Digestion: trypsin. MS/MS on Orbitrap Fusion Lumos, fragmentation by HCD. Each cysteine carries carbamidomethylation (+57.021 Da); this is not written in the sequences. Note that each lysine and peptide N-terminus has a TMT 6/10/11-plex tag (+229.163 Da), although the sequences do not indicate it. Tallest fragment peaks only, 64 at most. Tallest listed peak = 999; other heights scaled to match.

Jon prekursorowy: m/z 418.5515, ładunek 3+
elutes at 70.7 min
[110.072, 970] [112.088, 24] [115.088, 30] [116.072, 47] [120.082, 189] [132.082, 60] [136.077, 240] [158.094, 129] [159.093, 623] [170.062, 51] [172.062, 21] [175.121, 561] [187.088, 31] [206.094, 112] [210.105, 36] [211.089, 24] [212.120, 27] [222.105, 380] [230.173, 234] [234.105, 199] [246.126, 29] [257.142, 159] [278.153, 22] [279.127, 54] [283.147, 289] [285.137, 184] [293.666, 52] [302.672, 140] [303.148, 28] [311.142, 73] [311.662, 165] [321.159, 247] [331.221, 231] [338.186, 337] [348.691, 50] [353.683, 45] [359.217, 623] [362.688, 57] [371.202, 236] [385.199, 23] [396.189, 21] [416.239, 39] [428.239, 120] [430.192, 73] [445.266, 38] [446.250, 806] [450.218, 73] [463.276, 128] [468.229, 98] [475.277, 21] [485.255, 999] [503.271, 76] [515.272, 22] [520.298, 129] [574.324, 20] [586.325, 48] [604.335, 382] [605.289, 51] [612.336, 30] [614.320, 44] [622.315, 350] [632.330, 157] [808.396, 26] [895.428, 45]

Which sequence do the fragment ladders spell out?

The 3+ precursor at m/z 418.5515 corresponds to a neutral mass of 1252.633 Da.

For the y series, read from the C-terminus and start from water plus a proton (19.018):
y1 175.121: +156.103 = R
y2 338.186: +163.065 = Y
y3 485.255: +147.069 = F
y4 622.315: +137.060 = H
y5 808.396: +186.081 = W
y6 895.428: +87.032 = S
From the last y ion up to MH+: 358.21 = E with the terminal +229.16

b series, N-terminal residue first, counted from a proton (1.007):
b1 359.217: +358.210 = E with the terminal +229.16
b2 446.250: +87.033 = S
b3 632.330: +186.080 = W

The matched peptide is ESWHFYR, calculated mass 1252.619 Da.

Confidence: near certain
Annotation: 485.255 y3 | 110.072 imm(H) | 446.250 b2 | 159.093 imm(W) | 359.217 b1 | 175.121 y1 | 604.335 a3 | 622.315 y4 | 338.186 y2 | 283.147 FY-CO internal | 321.159 y2-NH3 | 136.077 imm(Y) | 230.173 intact tag | 331.221 a1 | 120.082 imm(F) | 285.137 HF internal | 311.662 y4(2+) | 257.142 HF-CO internal | 632.330 b3 | 158.094 y1-NH3 | 428.239 b2-H2O | 468.229 y3-NH3 | 311.142 FY internal | 605.289 y4-NH3 | 895.428 y6 | 614.320 b3-H2O | 303.148 y4-NH3(2+) | 808.396 y5 | 112.088 imm(R-NH3) | 385.199 b4(2+) | 396.189 y5-NH3(2+)